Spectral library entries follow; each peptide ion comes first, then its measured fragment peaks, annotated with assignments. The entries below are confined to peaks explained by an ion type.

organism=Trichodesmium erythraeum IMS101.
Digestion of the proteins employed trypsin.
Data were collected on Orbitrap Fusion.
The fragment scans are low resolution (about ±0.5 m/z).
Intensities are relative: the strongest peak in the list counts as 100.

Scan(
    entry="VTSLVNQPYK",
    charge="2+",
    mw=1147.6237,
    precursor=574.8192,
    mz_values=np.array([136.1, 147.1, 173.1, 183.1, 201.0, 270.0, 310.1, 373.1, 384.1, 407.2, 408.2, 431.1, 517.2, 518.2, 535.2, 632.2, 633.3, 649.2, 650.3, 731.3, 748.3, 749.3, 861.4, 862.5, 930.3, 931.4, 948.4, 1049.4, 1050.5]),
    intensity_values=np.array([44, 19, 79, 17, 68, 31, 13, 9, 8, 100, 16, 9, 13, 26, 7, 20, 11, 62, 14, 7, 77, 27, 41, 16, 8, 8, 72, 22, 14]),
    ann=["imm Y", "y(1)", "a(2)", "b(2)-H2O", "b(2)", "b(3)-H2O", "y(2)", "a(4)", "b(4)-NH3", "y(3)", "y(3) iso1", "y(7)++", "y(4)-H2O", "y(4)-NH3", "y(4)", "y(5)-NH3", "y(5)-NH3 iso1", "y(5)", "y(5) iso1", "y(6)-NH3", "y(6)", "y(6) iso1", "y(7)", "y(7) iso1", "y(8)-H2O", "y(8)-NH3", "y(8)", "y(9)", "y(9) iso1"]
)
How sure: confident, 99%

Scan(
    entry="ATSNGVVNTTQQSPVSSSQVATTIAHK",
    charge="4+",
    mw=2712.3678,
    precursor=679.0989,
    mz_values=np.array([173.0, 266.1, 284.1, 355.1, 431.1, 512.1, 530.2, 569.2, 612.2, 615.2, 670.3, 713.3, 741.3, 742.3, 756.8, 811.8, 840.4, 841.4, 945.4, 946.3, 968.5, 1055.4, 1142.5, 1229.5, 1230.5, 1425.7, 1426.6]),
    intensity_values=np.array([29, 18, 38, 35, 16, 22, 17, 33, 24, 16, 87, 51, 100, 45, 20, 17, 51, 16, 42, 17, 18, 27, 18, 56, 42, 21, 18]),
    ann=["b(2)", "y(2)-H2O", "y(2)", "y(3)", "b(5)", "b(6)-H2O", "b(6)", "y(5)", "b(7)-NH3", "y(12)++", "y(6)", "y(14)++", "y(7)", "y(7) iso1", "y(15)++", "y(16)-H2O++", "y(8)", "y(8) iso1", "b(10)", "b(10) iso1", "y(9)", "y(10) or b(11)-H2O", "y(11)", "y(12)", "y(12) iso1", "y(14)", "y(14) iso1"]
)
How sure: confident, 99%